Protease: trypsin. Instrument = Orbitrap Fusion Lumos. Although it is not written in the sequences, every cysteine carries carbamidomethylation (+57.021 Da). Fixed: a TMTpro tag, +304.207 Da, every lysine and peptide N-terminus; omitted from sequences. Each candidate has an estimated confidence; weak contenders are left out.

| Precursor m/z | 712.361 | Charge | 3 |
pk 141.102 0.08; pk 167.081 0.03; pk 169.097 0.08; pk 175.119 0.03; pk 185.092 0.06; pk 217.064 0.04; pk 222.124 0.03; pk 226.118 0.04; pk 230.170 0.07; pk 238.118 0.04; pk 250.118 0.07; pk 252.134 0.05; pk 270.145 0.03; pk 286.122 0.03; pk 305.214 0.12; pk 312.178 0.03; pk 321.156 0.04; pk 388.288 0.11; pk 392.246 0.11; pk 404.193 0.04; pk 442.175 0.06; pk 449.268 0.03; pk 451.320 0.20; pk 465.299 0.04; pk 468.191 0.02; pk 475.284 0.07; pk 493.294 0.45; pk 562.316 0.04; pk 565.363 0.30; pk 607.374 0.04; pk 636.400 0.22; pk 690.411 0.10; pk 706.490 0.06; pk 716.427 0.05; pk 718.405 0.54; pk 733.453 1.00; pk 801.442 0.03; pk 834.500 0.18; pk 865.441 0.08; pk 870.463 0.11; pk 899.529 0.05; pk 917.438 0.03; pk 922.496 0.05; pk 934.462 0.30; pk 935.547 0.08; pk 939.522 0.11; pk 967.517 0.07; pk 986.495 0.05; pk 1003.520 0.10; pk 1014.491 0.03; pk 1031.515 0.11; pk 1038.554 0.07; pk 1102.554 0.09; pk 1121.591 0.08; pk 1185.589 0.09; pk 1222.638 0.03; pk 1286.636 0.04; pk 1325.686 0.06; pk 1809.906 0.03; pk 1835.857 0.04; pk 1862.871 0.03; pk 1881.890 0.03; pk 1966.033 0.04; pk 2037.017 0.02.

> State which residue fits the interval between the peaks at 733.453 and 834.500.
Taking the difference yields 101.047, in agreement with threonine (T), residue mass 101.048.

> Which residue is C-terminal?
Lysine, i.e. K.

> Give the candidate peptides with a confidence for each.
STPQM[Oxidation]S[Phospho]PATTPANK
Estimated confidence: almost certain

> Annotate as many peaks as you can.
451.320 = y1 +K, 565.363 = y2 +N, 636.400 = y3 +A, 733.453 = y4 +P, 834.500 = y5 +T, 935.547 = y6 +T, 392.246 = b1 +S, 493.294 = b2 +T, 718.405 = b4 +PQ, 865.441 = b5 +M[Oxidation], 716.427 = y4-NH3, 475.284 = b2-H2O, 801.442 = b5-CH4SO, 934.462 = b6-H3PO4, 1031.515 = b7-H3PO4, 1102.554 = b8-H3PO4, 465.299 = a2, 690.411 = a4, 141.102 = internal PA-CO, 169.097 = internal PA, 226.118 = internal PQ, 252.134 = internal PAT-H2O, 270.145 = internal PAT, 305.214 = whole tag

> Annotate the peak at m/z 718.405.
The ion b4 gives the peak at m/z 718.405; it corresponds to the first 4 residues (STPQ), charge 1+.

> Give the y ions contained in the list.
y1, y2, y3, y4, y5 and y6.

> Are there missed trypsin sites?
None.